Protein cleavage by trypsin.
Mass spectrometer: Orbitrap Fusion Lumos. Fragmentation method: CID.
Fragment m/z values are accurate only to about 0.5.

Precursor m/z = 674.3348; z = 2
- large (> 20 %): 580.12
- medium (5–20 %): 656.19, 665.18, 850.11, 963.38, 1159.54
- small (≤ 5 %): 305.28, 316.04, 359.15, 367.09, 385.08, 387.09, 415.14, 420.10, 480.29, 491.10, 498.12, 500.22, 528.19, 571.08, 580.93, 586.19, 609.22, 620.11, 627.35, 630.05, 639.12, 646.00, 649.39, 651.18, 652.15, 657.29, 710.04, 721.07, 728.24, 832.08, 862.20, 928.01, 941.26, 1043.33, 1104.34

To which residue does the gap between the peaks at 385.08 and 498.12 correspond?
Delta = 113.04; match: leucine or isoleucine (L/I) (residue mass 113.08).

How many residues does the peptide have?
Number of residues: 13.

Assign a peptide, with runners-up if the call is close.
{"STPVIETEADTGK": "99%"}

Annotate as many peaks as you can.
385.08 [b4+]; 420.10 [y4+]; 491.10 [y5+]; 498.12 [b5+]; 571.08 [y11-H2O++]; 580.12 [y11++]; 620.11 [y6+]; 665.18 [p-H2O++]; 721.07 [y7+]; 728.24 [b7+]; 850.11 [y8+]; 963.38 [y9+]; 1043.33 [b10+]; 1159.54 [y11+]